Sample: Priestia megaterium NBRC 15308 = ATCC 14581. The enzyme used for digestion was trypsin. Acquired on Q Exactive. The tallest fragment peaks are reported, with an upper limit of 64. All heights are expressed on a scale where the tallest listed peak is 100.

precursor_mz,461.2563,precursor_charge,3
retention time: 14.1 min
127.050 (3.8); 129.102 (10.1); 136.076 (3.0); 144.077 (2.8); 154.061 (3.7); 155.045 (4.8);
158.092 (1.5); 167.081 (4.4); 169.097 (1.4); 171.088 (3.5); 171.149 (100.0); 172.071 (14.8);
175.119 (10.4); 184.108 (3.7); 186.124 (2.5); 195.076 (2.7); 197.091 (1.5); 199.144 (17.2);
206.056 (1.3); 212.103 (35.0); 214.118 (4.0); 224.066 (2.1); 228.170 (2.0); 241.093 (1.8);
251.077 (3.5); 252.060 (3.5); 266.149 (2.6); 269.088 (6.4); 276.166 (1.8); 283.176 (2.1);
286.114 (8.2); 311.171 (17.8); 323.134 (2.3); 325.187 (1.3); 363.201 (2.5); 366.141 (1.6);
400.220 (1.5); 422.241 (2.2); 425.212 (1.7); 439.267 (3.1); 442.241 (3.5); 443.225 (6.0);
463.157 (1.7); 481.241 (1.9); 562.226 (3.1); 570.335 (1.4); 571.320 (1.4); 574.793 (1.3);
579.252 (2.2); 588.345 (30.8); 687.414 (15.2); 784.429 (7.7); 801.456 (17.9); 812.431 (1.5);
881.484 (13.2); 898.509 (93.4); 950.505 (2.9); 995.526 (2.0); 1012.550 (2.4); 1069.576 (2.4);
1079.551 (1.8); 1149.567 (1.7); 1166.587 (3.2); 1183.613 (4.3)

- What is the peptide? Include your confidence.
  * VVNGNPNVKPSTR | 99%

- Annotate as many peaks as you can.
  175.119,y(1) +R
276.166,y(2) +T
363.201,y(3) +S
588.345,y(5) +KP
687.414,y(6) +V
801.456,y(7) +N
898.509,y(8) +P
1012.550,y(9) +N
1069.576,y(10) +G
1183.613,y(11) +N
199.144,b(2) +VV
158.092,y(1)-17
442.241,y(4)-18
443.225,y(4)-17
570.335,y(5)-18
571.320,y(5)-17
784.429,y(7)-17
881.484,y(8)-17
995.526,y(9)-17
1166.587,y(11)-17
171.149,a(2)
144.077,NG-28 internal
172.071,NG internal
184.108,NP-28 internal
186.124,VN-28 internal
212.103,NP internal
214.118,VN internal
228.170,VK internal
286.114,NGN internal
311.171,PNV internal
425.212,NPNV internal
439.267,PNVK internal